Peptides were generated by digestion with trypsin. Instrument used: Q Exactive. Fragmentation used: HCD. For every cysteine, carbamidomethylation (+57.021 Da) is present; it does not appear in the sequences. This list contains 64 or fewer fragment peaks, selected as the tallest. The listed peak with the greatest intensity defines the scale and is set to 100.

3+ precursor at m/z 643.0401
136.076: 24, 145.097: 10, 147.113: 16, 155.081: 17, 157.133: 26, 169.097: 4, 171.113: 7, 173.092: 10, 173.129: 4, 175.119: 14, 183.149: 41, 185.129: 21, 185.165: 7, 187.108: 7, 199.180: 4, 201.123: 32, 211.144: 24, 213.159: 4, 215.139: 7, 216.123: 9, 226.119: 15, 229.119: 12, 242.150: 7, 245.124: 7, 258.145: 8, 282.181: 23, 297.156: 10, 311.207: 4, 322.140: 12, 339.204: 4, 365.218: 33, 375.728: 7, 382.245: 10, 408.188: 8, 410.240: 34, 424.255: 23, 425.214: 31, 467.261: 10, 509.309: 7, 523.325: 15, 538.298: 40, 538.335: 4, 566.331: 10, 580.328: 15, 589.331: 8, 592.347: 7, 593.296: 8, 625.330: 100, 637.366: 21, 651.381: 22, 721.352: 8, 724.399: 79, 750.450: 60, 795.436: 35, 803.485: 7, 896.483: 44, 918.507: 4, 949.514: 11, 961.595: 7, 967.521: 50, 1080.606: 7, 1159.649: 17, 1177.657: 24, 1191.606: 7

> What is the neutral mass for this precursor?
Result 1926.098 Da; calc: (m/z − 1.00728) × 3.

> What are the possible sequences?
IAGPALGAVPIATAVSLYSR
How sure: 99%

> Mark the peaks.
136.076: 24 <immonium Y>, 145.097: 10 <internal-AT-28>, 147.113: 16 <?>, 155.081: 17 <internal-GP>, 157.133: 26 <a2>, 169.097: 4 <internal-PA>, 171.113: 7 <internal-LG>, 173.092: 10 <internal-AT>, 173.129: 4 <internal-SL-28>, 175.119: 14 <y1>, 183.149: 41 <internal-PI-28>, 185.129: 21 <b2>, 185.165: 7 <?>, 187.108: 7 <internal-VS>, 199.180: 4 <?>, 201.123: 32 <internal-SL>, 211.144: 24 <internal-PI>, 213.159: 4 <?>, 215.139: 7 <?>, 216.123: 9 <?>, 226.119: 15 <internal-AGP>, 229.119: 12 <?>, 242.150: 7 <b3>, 245.124: 7 <y2-17>, 258.145: 8 <internal-AVS>, 282.181: 23 <internal-PAL>, 297.156: 10 <internal-AGPA>, 311.207: 4 <a4>, 322.140: 12 <?>, 339.204: 4 <b4>, 365.218: 33 <?>, 375.728: 7 <?>, 382.245: 10 <a5>, 408.188: 8 <y3-17>, 410.240: 34 <b5>, 424.255: 23 <?>, 425.214: 31 <y3>, 467.261: 10 <?>, 509.309: 7 <internal-PALGAV>, 523.325: 15 <b6>, 538.298: 40 <y4>, 538.335: 4 <?>, 566.331: 10 <?>, 580.328: 15 <y11-18^2>, 589.331: 8 <y11^2>, 592.347: 7 <?>, 593.296: 8 <?>, 625.330: 100 <y5>, 637.366: 21 <parent-17^3>, 651.381: 22 <b8>, 721.352: 8 <?>, 724.399: 79 <y6>, 750.450: 60 <b9>, 795.436: 35 <y7>, 803.485: 7 <?>, 896.483: 44 <y8>, 918.507: 4 <?>, 949.514: 11 <y9-18>, 961.595: 7 <?>, 967.521: 50 <y9>, 1080.606: 7 <y10>, 1159.649: 17 <y11-18>, 1177.657: 24 <y11>, 1191.606: 7 <?>

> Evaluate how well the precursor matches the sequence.
The theoretical m/z is 643.0386, which gives an error of +2.4 ppm.

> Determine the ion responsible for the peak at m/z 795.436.
The signal at m/z 795.436 is annotated y7: the last 7 residues (AVSLYSR), charge 1+.

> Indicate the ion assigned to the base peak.
m/z 625.330: y5, the last 5 residues (SLYSR), charge 1+.